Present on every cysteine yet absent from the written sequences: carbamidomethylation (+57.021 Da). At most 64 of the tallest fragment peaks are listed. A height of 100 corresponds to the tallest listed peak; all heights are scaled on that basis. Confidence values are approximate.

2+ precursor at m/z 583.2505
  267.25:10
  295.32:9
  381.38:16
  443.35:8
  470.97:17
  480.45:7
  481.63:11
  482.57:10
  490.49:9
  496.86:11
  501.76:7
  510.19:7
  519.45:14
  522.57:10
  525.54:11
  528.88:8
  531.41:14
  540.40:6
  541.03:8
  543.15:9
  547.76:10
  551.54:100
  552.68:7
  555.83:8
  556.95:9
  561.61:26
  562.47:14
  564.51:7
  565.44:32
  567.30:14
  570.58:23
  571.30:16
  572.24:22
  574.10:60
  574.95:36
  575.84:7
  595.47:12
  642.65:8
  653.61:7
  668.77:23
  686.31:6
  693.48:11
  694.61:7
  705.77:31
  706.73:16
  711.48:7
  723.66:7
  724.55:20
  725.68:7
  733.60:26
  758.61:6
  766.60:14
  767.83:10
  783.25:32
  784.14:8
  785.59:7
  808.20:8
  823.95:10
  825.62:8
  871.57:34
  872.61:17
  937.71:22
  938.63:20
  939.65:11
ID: M[Oxidation]FM[Oxidation]EDVSFK, very strong
Calculated mass: 1164.4831 Da | Precursor error: +2.8 ppm | Share of listed intensity explained: 22% | Backbone bonds with an ion: 5 of 8 | Measured neutral mass: 1164.486 Da | Order taken from the database: M1-F2, S7-K9
Annotated peaks: 267.25 -> a2; 295.32 -> b2; 381.38 -> y3; 480.45 -> y4; 571.30 -> b4; 574.10 -> prec-H2O++; 595.47 -> y5; 686.31 -> b5; 724.55 -> y6; 725.68 -> y6 13C; 871.57 -> y7; 872.61 -> y7 13C

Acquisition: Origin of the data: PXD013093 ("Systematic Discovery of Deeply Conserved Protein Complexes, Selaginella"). Species sampled: Selaginella moellendorffii. Conditions of this sample: run type: fraction series; material: green tissue; extract: native protein extract, size exclusion chromatography; fraction: SEC fraction 30. The protease here was trypsin. For these measurements the instrument was Orbitrap Fusion Lumos. Fragment tolerance: 0.5 m/z.